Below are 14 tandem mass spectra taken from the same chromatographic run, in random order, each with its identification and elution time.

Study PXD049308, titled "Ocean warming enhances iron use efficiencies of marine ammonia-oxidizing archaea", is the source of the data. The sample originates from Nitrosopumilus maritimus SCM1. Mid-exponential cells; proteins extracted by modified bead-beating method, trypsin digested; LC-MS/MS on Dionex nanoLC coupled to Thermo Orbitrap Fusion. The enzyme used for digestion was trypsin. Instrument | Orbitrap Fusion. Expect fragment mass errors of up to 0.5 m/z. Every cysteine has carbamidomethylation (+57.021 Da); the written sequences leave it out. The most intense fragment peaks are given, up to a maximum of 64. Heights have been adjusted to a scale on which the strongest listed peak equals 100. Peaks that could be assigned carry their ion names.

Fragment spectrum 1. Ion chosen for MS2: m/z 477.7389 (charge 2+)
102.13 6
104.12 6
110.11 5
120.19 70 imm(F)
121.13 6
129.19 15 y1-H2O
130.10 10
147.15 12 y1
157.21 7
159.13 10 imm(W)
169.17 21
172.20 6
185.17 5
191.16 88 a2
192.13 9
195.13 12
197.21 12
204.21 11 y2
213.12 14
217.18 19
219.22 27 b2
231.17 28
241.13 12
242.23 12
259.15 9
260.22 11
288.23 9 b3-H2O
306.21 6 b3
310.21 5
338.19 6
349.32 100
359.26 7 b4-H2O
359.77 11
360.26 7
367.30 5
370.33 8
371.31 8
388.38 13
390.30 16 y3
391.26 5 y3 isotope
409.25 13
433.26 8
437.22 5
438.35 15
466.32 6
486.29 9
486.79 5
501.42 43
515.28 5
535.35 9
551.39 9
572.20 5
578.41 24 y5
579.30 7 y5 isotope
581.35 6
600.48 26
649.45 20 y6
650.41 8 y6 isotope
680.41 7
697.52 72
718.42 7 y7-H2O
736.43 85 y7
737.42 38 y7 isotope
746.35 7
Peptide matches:
* AFSATSWGK (confident)
RT: 18.0 min

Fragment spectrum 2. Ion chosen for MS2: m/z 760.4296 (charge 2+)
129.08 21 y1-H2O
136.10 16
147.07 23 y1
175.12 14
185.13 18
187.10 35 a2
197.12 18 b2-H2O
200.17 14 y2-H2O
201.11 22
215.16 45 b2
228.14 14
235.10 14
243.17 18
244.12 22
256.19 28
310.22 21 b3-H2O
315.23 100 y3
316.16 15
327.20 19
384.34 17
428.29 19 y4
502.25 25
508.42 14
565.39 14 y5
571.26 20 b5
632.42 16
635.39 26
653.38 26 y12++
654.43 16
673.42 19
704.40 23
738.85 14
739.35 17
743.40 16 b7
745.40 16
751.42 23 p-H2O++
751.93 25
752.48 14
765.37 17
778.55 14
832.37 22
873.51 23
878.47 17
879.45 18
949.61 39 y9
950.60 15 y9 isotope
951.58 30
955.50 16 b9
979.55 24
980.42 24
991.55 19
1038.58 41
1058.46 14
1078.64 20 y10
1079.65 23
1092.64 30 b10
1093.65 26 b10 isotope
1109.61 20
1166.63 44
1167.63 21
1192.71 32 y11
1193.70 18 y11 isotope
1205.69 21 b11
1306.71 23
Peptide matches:
* ITLNEGDIVHIPAK (confident)
RT: 26.3 min

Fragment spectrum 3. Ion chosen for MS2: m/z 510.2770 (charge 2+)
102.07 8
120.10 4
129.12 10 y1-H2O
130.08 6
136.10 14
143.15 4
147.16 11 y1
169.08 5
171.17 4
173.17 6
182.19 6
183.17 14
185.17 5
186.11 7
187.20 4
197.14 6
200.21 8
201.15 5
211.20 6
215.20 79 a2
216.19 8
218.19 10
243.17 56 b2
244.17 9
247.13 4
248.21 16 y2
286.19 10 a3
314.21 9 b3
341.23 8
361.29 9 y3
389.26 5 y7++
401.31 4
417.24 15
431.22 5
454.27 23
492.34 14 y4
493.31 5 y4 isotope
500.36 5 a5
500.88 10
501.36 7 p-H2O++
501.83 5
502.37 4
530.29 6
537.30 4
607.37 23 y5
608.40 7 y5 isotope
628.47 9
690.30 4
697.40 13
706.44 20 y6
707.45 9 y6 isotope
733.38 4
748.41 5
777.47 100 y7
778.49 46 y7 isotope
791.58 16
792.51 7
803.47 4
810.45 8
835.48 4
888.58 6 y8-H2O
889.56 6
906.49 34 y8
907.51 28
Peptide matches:
* LEAVDMITK (confident)
RT: 22.2 min

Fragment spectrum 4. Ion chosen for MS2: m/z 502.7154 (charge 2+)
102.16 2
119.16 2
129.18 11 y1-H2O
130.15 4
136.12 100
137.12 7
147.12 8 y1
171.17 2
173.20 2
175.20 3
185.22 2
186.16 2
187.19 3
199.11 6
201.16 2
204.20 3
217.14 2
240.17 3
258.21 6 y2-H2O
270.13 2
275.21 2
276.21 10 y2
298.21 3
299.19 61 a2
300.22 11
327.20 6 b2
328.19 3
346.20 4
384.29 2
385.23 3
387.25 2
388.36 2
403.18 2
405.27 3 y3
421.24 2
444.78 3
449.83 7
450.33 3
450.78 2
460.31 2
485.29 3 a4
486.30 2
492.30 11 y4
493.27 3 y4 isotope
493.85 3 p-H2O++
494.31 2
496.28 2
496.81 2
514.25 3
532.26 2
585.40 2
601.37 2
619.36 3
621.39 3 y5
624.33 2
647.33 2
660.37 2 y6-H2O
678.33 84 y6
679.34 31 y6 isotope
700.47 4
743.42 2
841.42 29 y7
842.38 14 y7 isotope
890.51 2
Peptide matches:
* YYGESEEK (confident)
RT: 5.6 min

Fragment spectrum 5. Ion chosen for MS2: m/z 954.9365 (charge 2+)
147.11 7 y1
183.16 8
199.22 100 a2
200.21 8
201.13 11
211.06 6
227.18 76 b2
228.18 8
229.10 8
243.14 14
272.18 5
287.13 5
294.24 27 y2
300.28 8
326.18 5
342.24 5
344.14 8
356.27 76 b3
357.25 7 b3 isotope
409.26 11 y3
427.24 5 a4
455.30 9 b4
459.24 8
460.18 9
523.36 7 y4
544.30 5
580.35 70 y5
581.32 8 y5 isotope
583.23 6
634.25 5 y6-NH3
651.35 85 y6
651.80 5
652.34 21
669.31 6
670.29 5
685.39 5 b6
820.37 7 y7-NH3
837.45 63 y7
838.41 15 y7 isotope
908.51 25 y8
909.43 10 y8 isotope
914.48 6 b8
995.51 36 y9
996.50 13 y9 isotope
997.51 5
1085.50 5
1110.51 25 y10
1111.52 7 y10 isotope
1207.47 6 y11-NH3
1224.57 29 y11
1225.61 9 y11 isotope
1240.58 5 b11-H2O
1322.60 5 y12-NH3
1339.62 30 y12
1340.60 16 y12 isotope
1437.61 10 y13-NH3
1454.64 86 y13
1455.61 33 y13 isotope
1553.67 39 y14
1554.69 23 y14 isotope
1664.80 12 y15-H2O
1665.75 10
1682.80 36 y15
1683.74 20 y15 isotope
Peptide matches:
* IIEVDDNDSAWAGNDFK (confident)
RT: 29.6 min

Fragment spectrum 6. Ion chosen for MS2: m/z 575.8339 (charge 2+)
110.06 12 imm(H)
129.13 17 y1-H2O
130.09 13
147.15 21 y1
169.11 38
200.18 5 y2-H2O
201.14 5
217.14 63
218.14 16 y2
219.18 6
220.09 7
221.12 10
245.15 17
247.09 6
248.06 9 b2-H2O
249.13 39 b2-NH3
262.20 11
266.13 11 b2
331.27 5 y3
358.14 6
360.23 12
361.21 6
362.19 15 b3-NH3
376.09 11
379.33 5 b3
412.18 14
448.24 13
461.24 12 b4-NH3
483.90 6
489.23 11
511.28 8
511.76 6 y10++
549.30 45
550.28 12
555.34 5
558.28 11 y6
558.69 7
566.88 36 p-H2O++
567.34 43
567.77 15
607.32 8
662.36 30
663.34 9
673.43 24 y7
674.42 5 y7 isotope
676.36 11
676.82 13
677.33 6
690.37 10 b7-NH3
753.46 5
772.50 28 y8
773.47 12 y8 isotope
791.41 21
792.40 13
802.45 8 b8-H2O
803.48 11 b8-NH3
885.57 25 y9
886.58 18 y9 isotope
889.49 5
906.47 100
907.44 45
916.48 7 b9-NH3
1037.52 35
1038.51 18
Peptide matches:
* QHLVDGGLIAK (confident)
RT: 13.8 min

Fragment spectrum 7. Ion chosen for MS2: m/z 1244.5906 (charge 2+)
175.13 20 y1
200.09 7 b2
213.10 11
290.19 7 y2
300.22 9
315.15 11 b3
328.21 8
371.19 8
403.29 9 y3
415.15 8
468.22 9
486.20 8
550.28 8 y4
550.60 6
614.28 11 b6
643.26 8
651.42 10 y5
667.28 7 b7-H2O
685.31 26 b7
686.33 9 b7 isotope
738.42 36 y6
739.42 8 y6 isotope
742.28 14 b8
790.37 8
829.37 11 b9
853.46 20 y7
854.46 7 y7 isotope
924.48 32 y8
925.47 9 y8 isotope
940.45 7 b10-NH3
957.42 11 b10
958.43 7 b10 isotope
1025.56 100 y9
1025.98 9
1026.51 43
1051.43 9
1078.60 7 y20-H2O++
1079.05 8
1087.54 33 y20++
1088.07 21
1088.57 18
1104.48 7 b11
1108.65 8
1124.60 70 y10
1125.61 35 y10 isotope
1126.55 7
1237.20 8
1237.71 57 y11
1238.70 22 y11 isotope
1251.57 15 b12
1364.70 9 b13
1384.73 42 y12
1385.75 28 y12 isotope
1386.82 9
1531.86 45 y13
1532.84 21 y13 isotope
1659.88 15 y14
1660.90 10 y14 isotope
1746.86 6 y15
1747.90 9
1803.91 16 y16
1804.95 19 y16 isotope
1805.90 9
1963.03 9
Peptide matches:
* AQDPDSAGSQFFIVTADSTFLDR (confident)
RT: 48.7 min

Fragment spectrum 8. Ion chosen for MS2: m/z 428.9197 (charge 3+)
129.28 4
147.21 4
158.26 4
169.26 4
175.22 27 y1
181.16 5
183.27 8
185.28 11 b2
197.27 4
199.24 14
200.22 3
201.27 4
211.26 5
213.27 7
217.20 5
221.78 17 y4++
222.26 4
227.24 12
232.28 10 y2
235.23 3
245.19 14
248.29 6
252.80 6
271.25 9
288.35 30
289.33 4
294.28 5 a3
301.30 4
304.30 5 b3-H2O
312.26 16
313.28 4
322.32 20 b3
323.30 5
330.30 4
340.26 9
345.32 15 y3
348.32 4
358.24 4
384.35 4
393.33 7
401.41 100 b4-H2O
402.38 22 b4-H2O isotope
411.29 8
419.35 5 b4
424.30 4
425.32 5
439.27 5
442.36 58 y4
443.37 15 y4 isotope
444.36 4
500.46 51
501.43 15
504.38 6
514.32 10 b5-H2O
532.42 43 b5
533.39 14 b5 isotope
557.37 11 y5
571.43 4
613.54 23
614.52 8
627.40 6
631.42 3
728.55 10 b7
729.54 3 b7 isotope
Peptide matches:
* AIHPLPVDPIGR (confident)
RT: 22.6 min

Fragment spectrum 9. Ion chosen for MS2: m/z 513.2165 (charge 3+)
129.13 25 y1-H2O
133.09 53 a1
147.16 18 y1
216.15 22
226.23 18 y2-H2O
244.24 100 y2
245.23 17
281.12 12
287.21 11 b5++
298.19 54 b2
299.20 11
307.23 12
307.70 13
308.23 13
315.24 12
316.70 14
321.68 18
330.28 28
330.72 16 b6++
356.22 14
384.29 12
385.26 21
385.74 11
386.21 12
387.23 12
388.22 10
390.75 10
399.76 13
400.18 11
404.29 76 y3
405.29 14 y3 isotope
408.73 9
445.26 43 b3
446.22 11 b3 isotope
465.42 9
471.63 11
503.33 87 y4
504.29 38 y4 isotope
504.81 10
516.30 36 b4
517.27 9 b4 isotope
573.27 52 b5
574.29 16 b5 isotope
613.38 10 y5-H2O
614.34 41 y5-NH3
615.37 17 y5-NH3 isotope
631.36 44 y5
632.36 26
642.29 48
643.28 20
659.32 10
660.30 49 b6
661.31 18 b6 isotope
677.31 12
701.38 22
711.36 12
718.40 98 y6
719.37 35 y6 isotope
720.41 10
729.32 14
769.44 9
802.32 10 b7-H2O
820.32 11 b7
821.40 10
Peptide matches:
* CHFAGSCSQVCPK (confident)
RT: 6.5 min

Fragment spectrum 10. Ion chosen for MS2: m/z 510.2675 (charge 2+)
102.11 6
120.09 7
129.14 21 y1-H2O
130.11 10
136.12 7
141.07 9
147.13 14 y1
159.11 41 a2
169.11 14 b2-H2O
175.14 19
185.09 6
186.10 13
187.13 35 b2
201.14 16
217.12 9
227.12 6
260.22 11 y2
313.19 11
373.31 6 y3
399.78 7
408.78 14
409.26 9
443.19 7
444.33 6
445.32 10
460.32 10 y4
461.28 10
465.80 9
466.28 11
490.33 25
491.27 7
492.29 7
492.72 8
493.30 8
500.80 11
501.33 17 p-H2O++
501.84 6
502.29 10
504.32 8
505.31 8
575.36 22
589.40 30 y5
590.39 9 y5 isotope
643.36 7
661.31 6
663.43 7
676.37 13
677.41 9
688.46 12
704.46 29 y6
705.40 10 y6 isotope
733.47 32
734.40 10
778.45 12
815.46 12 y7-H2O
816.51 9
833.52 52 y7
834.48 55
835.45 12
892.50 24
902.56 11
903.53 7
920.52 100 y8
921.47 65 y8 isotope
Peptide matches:
* VSEDESLLK (confident)
RT: 13.3 min

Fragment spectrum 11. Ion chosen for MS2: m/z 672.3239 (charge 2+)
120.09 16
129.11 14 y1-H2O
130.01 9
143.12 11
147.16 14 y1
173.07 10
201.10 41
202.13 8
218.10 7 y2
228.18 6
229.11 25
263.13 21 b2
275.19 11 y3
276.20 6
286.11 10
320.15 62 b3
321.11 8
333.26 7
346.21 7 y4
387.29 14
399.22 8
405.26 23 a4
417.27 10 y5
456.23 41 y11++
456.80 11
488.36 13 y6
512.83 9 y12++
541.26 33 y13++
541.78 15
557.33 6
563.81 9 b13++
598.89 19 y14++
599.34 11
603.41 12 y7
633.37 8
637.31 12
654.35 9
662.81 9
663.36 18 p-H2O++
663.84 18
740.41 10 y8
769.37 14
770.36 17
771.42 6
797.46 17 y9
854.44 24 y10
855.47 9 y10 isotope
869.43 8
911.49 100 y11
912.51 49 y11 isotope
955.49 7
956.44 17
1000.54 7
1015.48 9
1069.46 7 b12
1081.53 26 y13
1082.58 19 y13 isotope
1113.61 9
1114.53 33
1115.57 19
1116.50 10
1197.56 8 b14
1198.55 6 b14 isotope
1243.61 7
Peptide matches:
* FDGIGGGHDAAAGAK (confident)
RT: 8.2 min

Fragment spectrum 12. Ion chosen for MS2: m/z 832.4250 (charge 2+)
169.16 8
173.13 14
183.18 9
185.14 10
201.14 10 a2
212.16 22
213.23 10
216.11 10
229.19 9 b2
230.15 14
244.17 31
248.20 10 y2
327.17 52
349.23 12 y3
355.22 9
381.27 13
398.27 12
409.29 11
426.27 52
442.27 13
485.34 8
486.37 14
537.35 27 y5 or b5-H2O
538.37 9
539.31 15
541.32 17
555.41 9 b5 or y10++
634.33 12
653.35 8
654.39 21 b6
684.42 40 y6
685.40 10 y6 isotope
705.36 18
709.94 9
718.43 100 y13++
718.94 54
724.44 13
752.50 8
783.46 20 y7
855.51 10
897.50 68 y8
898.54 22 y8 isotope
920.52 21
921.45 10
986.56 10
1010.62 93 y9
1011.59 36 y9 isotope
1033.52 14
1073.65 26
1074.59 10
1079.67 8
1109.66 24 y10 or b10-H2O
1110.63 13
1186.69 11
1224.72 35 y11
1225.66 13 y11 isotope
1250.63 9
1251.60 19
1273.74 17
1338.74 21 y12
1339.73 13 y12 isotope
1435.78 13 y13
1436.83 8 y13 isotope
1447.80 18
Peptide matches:
* IDPNDVINVFGMTTK (confident)
RT: 44.2 min

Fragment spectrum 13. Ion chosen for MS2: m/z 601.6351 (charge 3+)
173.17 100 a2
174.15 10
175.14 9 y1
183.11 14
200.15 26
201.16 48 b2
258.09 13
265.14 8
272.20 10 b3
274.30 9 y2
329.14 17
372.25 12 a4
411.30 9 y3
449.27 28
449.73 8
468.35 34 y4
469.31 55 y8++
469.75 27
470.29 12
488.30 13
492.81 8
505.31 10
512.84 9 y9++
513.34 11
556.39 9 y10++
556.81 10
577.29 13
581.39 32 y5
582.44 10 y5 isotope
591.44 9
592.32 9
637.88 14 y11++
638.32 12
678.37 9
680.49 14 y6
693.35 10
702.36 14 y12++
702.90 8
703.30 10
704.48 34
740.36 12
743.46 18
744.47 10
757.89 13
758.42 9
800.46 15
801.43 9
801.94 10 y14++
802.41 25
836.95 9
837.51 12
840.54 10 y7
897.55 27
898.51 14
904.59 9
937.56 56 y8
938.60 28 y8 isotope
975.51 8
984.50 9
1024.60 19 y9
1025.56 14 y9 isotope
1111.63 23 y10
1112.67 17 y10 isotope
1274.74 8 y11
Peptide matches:
* SIAQEYSSPCVIGHVR (confident)
RT: 20.3 min

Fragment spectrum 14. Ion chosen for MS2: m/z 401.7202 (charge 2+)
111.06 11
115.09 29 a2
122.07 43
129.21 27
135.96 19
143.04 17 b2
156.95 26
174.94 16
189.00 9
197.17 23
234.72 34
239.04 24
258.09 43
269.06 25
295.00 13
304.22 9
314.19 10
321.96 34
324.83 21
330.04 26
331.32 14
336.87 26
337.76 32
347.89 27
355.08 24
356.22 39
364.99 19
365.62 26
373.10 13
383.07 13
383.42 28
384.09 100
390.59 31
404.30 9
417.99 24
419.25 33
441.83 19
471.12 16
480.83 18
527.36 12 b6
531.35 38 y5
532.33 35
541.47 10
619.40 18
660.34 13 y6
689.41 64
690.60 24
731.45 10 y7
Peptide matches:
* AAEIAAEK (confident)
RT: 2.1 min